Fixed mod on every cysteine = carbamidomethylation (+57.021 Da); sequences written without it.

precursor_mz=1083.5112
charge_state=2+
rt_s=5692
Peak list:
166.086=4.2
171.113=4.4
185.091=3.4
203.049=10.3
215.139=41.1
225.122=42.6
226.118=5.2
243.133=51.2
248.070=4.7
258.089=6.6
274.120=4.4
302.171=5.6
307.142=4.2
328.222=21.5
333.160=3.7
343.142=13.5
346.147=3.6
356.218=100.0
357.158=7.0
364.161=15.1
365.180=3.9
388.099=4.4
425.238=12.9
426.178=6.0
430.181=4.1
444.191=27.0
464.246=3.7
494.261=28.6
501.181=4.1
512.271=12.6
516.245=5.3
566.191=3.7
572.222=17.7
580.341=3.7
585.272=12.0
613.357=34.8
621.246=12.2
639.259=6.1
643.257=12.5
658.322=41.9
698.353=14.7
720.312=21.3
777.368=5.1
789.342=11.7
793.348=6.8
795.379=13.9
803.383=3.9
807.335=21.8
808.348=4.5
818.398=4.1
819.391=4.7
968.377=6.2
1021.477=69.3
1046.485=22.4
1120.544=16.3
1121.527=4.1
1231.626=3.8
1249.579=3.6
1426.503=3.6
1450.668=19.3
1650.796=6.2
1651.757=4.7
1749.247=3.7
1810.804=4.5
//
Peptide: (ac)-SLICSISNEVPEHPCVSPV
Confidence: 0.99
Modifications: acetylation on the N-terminus
Chemical formula: C92H148N24O32S2
Error: -2.5 ppm
From protein: Pre-mRNA-processing factor 19 (PRPF19, Q9UMS4)
Measured neutral mass: 2165.008 Da
Order not fixed by the main ion series: S1-L2, S5-I6, S7-N8, P11-E12, P14-V16, P18-V19
Assigned peaks: 185.091 [int SP] | 215.139 [y2] | 225.122 [b2-18] | 243.133 [b2] | 248.070 [int CS] | 258.089 [int PC] | 274.120 [int IC] | 302.171 [y3] | 328.222 [a3] | 346.147 [int PEH-18] | 356.218 [b3] | 357.158 [int PCV] | 364.161 [int PEH] | 444.191 [int PCVS] | 516.245 [b4] | 585.272 [b5-18] | 621.246 [int PEHPC] | 658.322 [y6] | 698.353 [b6-18] | 720.312 [int PEHPCV] | 777.368 [y7-18] | 795.379 [y7] | 1021.477 [y9] | 1046.485 [b9] | 1120.544 [y10] | 1249.579 [y11] | 1450.668 [y13] | 1810.804 [y16]

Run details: Sampled organism(s): Homo sapiens. Recorded for this sample: clinical group: rheumatoid arthritis; material: CD14+ monocytes; treatment: tocilizumab; time: 4 months; method: LC-MS/MS Q Exactive. Ion dissociation was performed by HCD.